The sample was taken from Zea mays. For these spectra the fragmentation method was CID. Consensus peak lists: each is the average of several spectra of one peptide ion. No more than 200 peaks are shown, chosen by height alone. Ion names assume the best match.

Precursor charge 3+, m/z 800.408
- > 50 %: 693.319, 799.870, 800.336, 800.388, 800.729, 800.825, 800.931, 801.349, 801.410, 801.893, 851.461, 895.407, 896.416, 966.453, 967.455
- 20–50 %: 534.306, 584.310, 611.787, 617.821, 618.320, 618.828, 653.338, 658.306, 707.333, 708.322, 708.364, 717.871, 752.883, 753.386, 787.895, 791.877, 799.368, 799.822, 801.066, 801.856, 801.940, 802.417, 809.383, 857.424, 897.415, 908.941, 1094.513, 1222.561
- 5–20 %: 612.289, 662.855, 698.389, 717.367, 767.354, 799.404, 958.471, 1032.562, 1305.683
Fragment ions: 707.33 -> y6; 895.41 -> y8; 966.45 -> y9; 1094.51 -> y10; 1222.56 -> y12; 611.79 -> y12^2+; 584.31 -> b5; 851.46 -> b8; 617.82 -> b12^2+; 1305.68 -> b13; 653.34 -> b13^2+; 717.37 -> b14^2+; 752.88 -> b15^2+; 708.36 -> b14-18^2+; 787.90 -> b16-17^2+; 800.39 -> prec^3+; 612.29 -> y12^2+ 13C; 618.32 -> b12^2+ 13C; 618.83 -> b12^2+ 13C2; 753.39 -> b15^2+ 13C; 800.73 -> prec^3+ 13C; 801.07 -> prec^3+ 13C2; 801.41 -> prec^3+ 13C3; 896.42 -> y8 13C; 897.42 -> y8 13C2; 967.46 -> y9 13C
Rank 1: LVSFHPVAPTQGAQASTSEVHVH (probable, 90%)
PTMs: none
Monoisotopic mass: 2398.2030 Da
Share of listed intensity explained: 54%
Residues whose order the peaks leave open: L1-H5, P6-A8, P9-Q11, S16-T17, S18-H23